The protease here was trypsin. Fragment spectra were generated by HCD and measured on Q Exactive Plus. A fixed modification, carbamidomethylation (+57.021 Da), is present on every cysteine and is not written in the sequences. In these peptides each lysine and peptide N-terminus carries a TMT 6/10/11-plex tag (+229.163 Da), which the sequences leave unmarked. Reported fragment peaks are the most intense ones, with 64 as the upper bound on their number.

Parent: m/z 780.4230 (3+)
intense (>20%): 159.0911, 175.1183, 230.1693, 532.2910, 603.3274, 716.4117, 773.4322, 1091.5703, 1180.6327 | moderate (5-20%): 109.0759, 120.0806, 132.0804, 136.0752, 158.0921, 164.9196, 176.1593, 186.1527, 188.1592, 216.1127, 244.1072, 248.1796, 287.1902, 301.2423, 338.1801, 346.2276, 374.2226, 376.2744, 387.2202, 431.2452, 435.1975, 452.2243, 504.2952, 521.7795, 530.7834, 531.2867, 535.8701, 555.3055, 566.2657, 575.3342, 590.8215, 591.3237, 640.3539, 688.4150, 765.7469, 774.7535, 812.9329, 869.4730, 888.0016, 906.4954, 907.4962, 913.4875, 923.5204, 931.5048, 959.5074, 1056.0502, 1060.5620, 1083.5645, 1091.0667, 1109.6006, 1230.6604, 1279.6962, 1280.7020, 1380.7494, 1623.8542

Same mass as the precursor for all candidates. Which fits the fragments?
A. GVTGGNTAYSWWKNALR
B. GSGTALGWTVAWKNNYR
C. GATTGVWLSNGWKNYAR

B, namely GSGTALGWTVAWKNNYR. Series b and y, matched ions: 3 for A, 23 for B and 4 for C.

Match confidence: 99%
Peak labels:
ion	m/z
immonium Y	136.0752
y1-NH3	158.0921
immonium W	159.0911
y1	175.1183
internal GW-CO	216.1127
cleaved tag	230.1693
internal GW	244.1072
b1	287.1902
y2	338.1801
a2	346.2276
b2	374.2226
b3	431.2452
y3-NH3	435.1975
y3	452.2243
a4	504.2952
b4	532.2910
y6^2	555.3055
y4	566.2657
a5	575.3342
y7^2	590.8215
y7^2 M+1	591.3237
b5	603.3274
y8^2	640.3539
a6	688.4150
b6	716.4117
b7	773.4322
p-NH3^3	774.7535
y5-NH3	906.4954
y5	923.5204
b8	959.5074
b9	1060.5620
y6	1109.6006
y7	1180.6327
b11	1230.6604
y8	1279.6962
y8 M+1	1280.7020
y9	1380.7494
y11	1623.8542